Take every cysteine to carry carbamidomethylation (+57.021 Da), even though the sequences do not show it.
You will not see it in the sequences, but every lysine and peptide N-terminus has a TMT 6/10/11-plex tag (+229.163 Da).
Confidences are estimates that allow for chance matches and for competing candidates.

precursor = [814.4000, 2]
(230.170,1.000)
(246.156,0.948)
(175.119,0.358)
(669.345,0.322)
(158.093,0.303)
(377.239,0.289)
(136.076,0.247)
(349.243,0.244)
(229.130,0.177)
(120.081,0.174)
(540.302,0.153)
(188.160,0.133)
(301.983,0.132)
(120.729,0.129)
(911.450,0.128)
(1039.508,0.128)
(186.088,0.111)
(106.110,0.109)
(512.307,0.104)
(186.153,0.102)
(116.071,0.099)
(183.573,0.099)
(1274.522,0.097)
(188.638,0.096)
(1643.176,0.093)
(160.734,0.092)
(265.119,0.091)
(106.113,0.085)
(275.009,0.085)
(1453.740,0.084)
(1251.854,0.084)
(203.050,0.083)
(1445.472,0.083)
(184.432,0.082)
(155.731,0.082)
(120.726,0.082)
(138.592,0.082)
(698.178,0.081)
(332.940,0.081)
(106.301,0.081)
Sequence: FYEANGQVEDAR (confident)
Modifications: only the fixed ones | Theoretical neutral mass: 1626.7841 Da | Share of listed intensity explained: 67% | Bonds covered: 7 of 11 | Precursor neutral mass: 1626.785 Da
Ion assignments: 230.170 intact tag, 246.156 y2, 175.119 y1, 669.345 b3, 158.093 y1-NH3, 377.239 b1, 136.076 immonium Y, 349.243 a1, 229.130 y2-NH3, 120.081 immonium F, 540.302 b2, 911.450 b6, 1039.508 b7, 186.088 internal-AN, 512.307 a2

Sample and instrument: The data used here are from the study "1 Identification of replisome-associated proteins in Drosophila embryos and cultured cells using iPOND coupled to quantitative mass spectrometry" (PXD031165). The sample under study is from Drosophila melanogaster. iPOND (isolation of proteins on nascent DNA) coupled to TMT quantitative proteomics was used to identify replication fork-associated proteins in post-MZT Drosophila embryos and cultured S2 cells. EdU pulse-labelled samples were compared with thymidine chase controls across biological replicates multiplexed in one TMT experiment per system. Conditions of this sample: material: whole embryos; time: 3-5 h after egg laying (post-MZT); extract: iPOND streptavidin pull-down of EdU-labelled nascent chromatin; multiplexed conditions: EdU pulse and thymidine chase replicates. The protease here was trypsin. The technique used to fragment the peptides was HCD.